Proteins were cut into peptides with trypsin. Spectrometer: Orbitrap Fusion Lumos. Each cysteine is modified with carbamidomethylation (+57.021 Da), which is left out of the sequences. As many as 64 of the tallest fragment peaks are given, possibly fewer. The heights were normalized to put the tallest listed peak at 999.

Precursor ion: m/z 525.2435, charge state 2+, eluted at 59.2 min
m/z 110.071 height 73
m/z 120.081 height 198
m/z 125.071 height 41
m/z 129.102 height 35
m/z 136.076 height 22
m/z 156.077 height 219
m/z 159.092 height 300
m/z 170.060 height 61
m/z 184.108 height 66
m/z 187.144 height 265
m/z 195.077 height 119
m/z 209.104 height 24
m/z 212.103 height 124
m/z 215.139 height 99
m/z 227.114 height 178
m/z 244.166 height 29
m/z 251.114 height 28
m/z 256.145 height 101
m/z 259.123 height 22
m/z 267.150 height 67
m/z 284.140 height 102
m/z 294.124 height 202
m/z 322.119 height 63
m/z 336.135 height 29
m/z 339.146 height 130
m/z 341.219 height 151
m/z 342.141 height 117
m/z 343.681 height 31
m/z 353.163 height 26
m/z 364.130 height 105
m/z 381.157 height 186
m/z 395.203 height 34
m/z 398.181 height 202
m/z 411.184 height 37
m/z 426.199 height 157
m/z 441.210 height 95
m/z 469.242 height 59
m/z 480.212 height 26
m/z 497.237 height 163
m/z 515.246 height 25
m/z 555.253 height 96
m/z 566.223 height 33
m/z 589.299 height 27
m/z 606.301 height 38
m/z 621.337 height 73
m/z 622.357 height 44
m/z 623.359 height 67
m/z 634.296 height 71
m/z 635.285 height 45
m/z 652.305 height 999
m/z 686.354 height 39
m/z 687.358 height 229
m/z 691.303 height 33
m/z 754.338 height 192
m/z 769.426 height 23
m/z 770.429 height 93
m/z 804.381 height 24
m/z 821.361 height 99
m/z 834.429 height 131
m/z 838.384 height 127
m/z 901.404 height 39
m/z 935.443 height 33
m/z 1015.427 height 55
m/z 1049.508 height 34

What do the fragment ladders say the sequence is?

The precursor ion at m/z 525.2435 carries charge 2+, so its neutral mass is 1048.472 Da.

Stepping through the y ions from the C-terminus, beginning from water plus a proton (19.018):
y1 156.077: +137.059 = H
y2 227.114: +71.037 = A
y3 342.141: +115.027 = D
y4 441.210: +99.069 = V
y5 555.253: +114.043 = N
y6 652.305: +97.052 = P
y7 838.384: +186.079 = W
y8 935.443: +97.059 = P
From the final y ion to the whole peptide (MH+): 114.04 = N

b ions, from the N-terminus, starting at a proton (1.007):
b2 212.103: +211.096 = a mass that would fit N + P
b3 398.181: +186.078 = W

Record: peptide NPWPNVDAH, matched; mass 1048.473 Da, calculated.

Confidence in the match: 0.99
Explained peaks: 652.305 y6, 159.092 immonium W, 156.077 y1, 398.181 b3, 381.157 b3-NH3, 227.114 y2, 497.237 internal PNVDA, 426.199 internal PNVD, 838.384 y7, 212.103 b2, 195.077 b2-NH3, 342.141 y3, 284.140 internal PW, 256.145 internal PW-CO, 821.361 y7-NH3, 555.253 y5, 441.210 y4, 110.071 immonium H, 634.296 y6-H2O, 184.108 a2, 635.285 y6-NH3, 411.184 y7-NH3 2+, 935.443 y8, 209.104 y2-H2O